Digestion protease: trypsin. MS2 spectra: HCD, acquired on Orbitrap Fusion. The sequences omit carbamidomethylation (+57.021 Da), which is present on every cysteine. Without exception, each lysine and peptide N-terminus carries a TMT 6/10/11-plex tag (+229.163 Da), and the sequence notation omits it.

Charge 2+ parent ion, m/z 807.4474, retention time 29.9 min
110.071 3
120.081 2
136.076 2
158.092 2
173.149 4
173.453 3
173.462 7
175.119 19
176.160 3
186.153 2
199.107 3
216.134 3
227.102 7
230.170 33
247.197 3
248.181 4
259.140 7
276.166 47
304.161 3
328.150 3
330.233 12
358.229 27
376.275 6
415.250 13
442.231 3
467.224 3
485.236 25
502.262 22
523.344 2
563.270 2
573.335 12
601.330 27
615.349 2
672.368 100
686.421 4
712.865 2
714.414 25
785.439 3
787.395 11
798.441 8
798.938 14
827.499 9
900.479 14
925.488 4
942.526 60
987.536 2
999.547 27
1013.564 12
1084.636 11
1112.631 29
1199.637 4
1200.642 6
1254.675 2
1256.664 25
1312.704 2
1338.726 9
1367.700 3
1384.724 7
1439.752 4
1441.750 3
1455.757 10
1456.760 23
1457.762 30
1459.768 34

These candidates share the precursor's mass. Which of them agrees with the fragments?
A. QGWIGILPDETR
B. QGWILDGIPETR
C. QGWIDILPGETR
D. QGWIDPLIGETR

B, which is QGWILDGIPETR.

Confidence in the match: 99%
What each peak is: y6 (672.368), b6 (942.526), y2 (276.166), tag ion (230.170), b8 (1112.631), b3 (601.330), b1 (358.229), b7 (999.547), y4-NH3 (485.236), y11 (1256.664), b4 (714.414), y4 (502.262), y1 (175.119), y8 (900.479), precursor-NH3 2+ (798.938), b2 (415.250), y9 (1013.564), a3 (573.335), a1 (330.233), a8 (1084.636), y7 (787.395), b5 (827.499), b10 (1338.726), precursor-H2O 2+ (798.441), int. PE (227.102), y2-NH3 (259.140), y10 isotope (1200.642), y10 (1199.637), a4 (686.421), int. PET (328.150), y8-NH3 2+ (442.231), int. PE-CO (199.107), y1-NH3 (158.092), y5 (615.349)